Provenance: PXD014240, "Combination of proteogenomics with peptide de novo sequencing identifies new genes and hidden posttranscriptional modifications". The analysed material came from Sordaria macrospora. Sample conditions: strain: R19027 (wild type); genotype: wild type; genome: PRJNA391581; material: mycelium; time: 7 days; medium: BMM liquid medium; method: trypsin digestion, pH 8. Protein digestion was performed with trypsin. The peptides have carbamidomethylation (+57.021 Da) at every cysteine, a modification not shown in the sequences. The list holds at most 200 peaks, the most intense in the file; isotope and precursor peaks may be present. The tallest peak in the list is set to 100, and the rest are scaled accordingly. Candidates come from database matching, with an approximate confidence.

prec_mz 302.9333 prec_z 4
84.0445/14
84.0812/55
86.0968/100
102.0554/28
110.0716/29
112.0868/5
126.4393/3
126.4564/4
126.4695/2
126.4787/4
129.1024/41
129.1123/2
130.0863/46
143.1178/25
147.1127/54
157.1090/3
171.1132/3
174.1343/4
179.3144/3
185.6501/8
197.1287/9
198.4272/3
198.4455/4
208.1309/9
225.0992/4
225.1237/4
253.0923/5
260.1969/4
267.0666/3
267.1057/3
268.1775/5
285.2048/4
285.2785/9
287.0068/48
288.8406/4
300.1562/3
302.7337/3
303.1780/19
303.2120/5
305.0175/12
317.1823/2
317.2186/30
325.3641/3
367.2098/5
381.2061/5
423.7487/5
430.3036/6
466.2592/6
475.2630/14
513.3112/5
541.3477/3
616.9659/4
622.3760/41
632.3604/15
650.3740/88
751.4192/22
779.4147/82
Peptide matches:
  RKLDHELGIK | firm, 99%
Chemical formula: C53H93N17O15 | Calculated mass: 1207.7037 Da | Error: +0.3 ppm | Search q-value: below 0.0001 | Species: Sordaria macrospora | Measured neutral mass: 1207.704 Da | Order not shown by the fragments: R1-K2, L3-D4
Peak assignments:
- 147.1127: y1
- 260.1969: y2
- 317.2186: y3
- 430.3036: y4
- 285.2048: b2
- 513.3112: b4
- 650.3740: b5
- 779.4147: b6
- 475.2630: b8++
- 317.1823: b8+++
- 129.1024: y1-H2O
- 130.0863: y1-NH3
- 268.1775: b2-NH3
- 632.3604: b5-H2O
- 381.2061: b6-H2O++
- 466.2592: b8-H2O++
- 129.1123: a1
- 622.3760: a5
- 751.4192: a6
- 143.1178: internal LG-CO
- 171.1132: internal LG
- 225.0992: internal DH-CO
- 253.0923: internal DH
- 300.1562: internal ELG
- 84.0445: imm(E-H2O)
- 84.0812: imm(K-NH3)
- 86.0968: imm(L/I)
- 102.0554: imm(E)
- 110.0716: imm(H)
- 112.0868: imm(R-NH3)